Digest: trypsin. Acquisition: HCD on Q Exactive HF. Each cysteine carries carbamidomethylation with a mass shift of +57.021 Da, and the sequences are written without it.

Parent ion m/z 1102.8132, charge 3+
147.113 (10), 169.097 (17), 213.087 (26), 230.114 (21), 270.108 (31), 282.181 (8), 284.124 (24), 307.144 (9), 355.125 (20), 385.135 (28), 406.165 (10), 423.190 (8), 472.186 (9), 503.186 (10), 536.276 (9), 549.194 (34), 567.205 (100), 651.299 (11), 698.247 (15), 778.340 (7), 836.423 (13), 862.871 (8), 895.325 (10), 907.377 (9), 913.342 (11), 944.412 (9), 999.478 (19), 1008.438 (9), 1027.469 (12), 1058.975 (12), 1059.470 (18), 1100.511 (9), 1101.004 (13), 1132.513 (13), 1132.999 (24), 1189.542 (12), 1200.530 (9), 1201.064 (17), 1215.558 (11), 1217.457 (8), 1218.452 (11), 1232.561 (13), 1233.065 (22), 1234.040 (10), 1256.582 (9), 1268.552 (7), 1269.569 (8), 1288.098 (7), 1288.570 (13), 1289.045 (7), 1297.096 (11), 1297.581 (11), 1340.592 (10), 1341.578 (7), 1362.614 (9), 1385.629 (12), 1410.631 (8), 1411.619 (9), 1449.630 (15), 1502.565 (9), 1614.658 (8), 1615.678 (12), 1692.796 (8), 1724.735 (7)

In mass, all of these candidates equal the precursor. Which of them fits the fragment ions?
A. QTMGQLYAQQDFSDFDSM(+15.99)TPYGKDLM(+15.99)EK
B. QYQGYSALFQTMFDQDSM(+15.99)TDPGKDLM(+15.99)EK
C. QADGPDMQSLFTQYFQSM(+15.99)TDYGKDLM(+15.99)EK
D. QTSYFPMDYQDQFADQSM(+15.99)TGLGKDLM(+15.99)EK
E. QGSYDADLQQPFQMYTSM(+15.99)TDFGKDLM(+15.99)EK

C, that is, QADGPDMQSLFTQYFQSM(+15.99)TDYGKDLM(+15.99)EK.

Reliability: 0.99
Marked peaks:
147.113  y1
270.108  DGP internal
355.125  b4-NH3
385.135  DGPD internal
406.165  y3-NH3
423.190  y3
472.186  PDMQ internal
536.276  y4
567.205  b6-NH3
651.299  y5
698.247  b7-NH3
836.423  y7
862.871  y14 2+
913.342  b9-NH3
944.412  y15 2+
999.478  y8
1008.438  y16 2+
1058.975  y17 2+
1059.470  y17 2+ iso1
1132.513  y18 2+
1215.558  y10
1232.561  y20 2+
1233.065  y20 2+ iso1
1362.614  y11
1385.629  y12-CH4SO
1410.631  y23-H2O 2+
1449.630  y12
1724.735  y14